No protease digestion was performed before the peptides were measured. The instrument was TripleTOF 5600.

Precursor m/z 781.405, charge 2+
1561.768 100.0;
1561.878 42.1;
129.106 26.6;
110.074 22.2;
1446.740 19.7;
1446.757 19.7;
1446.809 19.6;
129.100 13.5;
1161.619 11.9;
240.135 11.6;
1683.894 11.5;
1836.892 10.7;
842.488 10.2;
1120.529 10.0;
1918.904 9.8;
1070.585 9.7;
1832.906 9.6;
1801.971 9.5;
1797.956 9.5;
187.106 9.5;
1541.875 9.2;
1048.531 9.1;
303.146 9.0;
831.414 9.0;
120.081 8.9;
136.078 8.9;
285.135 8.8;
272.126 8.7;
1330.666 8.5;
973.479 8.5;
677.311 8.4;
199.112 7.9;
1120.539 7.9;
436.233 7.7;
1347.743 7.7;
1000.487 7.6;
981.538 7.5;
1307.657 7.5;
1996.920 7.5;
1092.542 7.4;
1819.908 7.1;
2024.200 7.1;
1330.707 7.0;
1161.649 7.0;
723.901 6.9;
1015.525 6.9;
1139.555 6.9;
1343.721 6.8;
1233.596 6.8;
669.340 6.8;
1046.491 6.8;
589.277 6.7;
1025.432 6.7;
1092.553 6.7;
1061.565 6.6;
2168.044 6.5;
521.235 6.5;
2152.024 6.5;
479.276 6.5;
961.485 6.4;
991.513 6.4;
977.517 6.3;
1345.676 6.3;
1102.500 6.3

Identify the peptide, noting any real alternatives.
- DVGEYRAVTELGRP (99%)

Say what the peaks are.
842.488 → y8
1161.649 → y10
1347.743 → y12
1446.757 → y13
723.901 → y13 2+
272.126 → b3
991.513 → b9
1120.529 → b10
1233.596 → b11
1446.740 → b13
981.538 → y9-NH3
1330.666 → y12-NH3
973.479 → b9-H2O
1102.500 → b10-H2O
187.106 → a2
1092.542 → a10
136.078 → imm. Y

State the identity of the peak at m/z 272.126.
mz=272.126; ion=b3; description=the first 3 residues (DVG), charge 1+

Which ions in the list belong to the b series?
b3, b9, b10, b11 and b13.